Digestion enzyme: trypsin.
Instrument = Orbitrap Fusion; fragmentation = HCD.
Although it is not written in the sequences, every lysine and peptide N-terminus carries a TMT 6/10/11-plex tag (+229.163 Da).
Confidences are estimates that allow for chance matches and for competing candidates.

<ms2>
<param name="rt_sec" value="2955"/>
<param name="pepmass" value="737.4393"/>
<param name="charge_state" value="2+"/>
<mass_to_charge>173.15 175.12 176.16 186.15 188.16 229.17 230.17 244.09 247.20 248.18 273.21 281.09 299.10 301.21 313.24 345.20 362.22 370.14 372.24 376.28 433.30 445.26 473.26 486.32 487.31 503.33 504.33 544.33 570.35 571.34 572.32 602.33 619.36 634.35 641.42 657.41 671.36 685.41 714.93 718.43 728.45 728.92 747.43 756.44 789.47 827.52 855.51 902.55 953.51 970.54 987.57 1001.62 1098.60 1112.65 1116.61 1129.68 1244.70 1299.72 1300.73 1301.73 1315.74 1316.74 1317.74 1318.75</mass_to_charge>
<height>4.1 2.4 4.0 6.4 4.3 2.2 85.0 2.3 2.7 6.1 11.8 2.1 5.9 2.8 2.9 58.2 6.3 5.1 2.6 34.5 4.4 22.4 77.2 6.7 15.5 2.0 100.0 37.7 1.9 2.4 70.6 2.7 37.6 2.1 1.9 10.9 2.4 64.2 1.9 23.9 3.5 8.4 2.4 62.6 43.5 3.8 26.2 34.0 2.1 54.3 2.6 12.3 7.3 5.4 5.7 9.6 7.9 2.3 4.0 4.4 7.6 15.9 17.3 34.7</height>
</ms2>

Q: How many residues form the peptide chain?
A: 9 residues in total.

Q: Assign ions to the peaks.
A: 504.33 [y2], 230.17 [cleaved tag], 473.26 [b2], 572.32 [b3], 685.41 [b4], 756.44 [b5], 345.20 [b1], 970.54 [b7], 789.47 [y5], 544.33 [a3], 619.36 [y3], 376.28 [y1], 902.55 [y6], 855.51 [b6], 718.43 [y4], 445.26 [a2], 487.31 [y2-NH3], 1001.62 [y7], 657.41 [a4], 1129.68 [y8], 728.92 [parent-NH3²⁺], 1098.60 [b8], 486.32 [y2-H2O], 1112.65 [y8-NH3], 827.52 [a6], 728.45 [a5], 602.33 [y3-NH3], 244.09 [internal DQ], 953.51 [b7-NH3]

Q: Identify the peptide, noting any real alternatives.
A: DQVLAVDQK - high, 99%

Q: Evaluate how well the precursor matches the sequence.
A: m/z (calc) = 737.4375; error = +2.4 ppm.

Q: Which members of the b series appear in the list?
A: b1, b2, b3, b4, b5, b6, b7 and b8.